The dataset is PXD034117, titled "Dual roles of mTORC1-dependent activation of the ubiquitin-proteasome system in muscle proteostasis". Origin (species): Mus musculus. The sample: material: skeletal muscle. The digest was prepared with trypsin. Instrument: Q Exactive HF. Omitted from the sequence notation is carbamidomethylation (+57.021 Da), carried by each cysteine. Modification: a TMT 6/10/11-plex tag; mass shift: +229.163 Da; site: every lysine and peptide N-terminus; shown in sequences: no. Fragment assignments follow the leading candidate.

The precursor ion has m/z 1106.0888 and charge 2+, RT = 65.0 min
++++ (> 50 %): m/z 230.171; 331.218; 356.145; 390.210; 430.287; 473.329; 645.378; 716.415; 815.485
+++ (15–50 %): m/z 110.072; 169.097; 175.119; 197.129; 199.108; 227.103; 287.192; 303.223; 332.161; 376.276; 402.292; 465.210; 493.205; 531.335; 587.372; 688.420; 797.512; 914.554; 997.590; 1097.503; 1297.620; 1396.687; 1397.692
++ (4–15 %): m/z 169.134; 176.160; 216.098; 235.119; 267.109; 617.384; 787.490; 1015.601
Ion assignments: 169.097 [PA internal] | 169.134 [VP-CO internal] | 175.119 [y1] | 197.129 [VP internal] | 216.098 [TN internal] | 230.171 [whole tag] | 303.223 [a1] | 331.218 [b1] | 332.161 [PAY internal] | 390.210 [y3] | 402.292 [a2] | 430.287 [b2] | 531.335 [b3] | 617.384 [a4] | 645.378 [b4] | 688.420 [a5] | 716.415 [b5] | 787.490 [a6] | 815.485 [b6] | 914.554 [b7] | 997.590 [b8-H2O] | 1015.601 [b8] | 1097.503 [y9] | 1297.620 [y11] | 1396.687 [y12] | 1397.692 [y12 isotope]
Peptide matches:
* TVTNAVVTVPAYFNDSQR - high
Formula: C95[13C]4H156N25[15N]O31
Precursor mass error: +4.3 ppm
Matched intensity: 71%
Protein: Heat shock cognate 71 kDa protein (Hspa8, P63017)
Organism: Mus musculus
Observed mass: 2210.163 Da
Order not fixed by the main ion series: P10-D15, S16-Q17